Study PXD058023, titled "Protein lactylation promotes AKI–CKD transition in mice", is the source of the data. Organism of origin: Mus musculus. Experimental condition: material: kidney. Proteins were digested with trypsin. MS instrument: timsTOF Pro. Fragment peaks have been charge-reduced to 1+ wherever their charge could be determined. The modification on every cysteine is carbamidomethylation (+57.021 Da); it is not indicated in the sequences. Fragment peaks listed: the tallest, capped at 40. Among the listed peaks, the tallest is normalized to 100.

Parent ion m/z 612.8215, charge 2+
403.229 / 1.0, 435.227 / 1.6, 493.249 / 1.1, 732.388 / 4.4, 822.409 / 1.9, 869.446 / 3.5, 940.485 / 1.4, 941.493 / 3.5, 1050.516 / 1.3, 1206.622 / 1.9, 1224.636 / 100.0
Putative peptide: GGGIAHK(+86.04)DLDR (40%)
Matched peaks:
y(3): 403.229
y(6)²⁺: 435.227
b(6): 493.249
y(5): 732.388
b(8): 822.409
y(6): 869.446
y(7): 940.485
b(10): 1050.516
p: 1224.636